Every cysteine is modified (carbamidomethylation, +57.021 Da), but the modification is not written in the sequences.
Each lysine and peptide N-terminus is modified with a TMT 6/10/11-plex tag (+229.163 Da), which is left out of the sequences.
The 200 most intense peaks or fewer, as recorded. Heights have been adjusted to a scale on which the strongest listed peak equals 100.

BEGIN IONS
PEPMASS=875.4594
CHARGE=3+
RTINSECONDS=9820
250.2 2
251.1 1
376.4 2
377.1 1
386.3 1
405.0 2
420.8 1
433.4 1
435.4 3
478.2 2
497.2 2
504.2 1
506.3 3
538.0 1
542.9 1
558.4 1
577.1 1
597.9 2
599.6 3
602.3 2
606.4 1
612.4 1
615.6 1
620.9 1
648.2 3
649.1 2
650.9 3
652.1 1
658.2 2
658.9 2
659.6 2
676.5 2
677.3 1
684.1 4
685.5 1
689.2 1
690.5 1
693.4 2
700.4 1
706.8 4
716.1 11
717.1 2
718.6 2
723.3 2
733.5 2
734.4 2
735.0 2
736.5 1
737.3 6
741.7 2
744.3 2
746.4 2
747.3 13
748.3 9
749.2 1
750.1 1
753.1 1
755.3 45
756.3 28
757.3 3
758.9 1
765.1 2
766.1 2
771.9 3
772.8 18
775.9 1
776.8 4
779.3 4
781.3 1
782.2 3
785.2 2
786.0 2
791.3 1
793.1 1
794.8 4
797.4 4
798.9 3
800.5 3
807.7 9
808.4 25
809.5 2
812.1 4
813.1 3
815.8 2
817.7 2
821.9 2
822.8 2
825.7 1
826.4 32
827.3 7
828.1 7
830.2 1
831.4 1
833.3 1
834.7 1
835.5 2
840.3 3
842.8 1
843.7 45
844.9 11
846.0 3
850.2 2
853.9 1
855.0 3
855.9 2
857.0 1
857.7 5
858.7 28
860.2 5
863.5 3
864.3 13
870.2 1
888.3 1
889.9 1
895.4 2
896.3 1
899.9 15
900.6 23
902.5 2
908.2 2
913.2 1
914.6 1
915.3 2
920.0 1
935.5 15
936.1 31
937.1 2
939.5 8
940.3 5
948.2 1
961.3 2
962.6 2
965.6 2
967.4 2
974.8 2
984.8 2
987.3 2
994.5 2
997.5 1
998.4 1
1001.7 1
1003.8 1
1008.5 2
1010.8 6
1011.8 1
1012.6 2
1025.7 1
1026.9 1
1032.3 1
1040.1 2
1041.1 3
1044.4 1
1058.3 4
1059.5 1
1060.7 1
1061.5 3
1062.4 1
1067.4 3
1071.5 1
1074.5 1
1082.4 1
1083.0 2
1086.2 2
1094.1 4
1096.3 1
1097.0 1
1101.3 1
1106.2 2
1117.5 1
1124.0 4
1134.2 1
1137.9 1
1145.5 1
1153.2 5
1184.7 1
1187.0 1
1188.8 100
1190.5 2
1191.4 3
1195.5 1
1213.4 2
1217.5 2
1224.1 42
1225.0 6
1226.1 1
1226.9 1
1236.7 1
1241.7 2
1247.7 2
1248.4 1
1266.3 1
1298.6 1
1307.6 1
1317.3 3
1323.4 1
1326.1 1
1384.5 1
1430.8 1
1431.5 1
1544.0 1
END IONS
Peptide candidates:
1. FAEAVPEGSLAELAALAPSHLAAC	90%
PTMs: only the fixed ones
Molecular formula: C114[13C]4H187N28[15N]O36S
Error: +1.7 ppm
Share of listed intensity explained: 35%
Peptide ends: one end was not made by the enzyme
Order taken from the database: F1-A4, P6-E12, P18-A22
Annotation: 250.2 = y2, 648.2 = b4, 716.1 = b12 2+, 737.3 = y7-H2O, 747.3 = b5, 755.3 = y7, 756.3 = y7 13C, 772.8 = b13 2+, 807.7 = b14 2+, 826.4 = y8, 827.3 = y8 13C, 843.7 = b15 2+, 899.9 = b16 2+, 935.5 = b17 2+, 939.5 = y9, 940.3 = y9 13C, 1012.6 = b8-H2O, 1224.1 = b23 2+

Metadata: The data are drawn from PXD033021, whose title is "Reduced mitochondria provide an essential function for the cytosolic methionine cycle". This sample is of Paratrimastix pyriformis origin. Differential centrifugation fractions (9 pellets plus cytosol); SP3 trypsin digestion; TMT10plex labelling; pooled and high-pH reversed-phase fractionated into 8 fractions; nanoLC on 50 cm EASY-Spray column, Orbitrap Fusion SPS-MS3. Conditions of this sample: material: cells; tmt channels: differential centrifugation subcellular fractions (LOPIT). Peptides were generated by digestion with trypsin. Spectra were acquired by CID fragmentation; the instrument was Orbitrap Fusion. The fragment scans are low resolution (about ±0.5 m/z).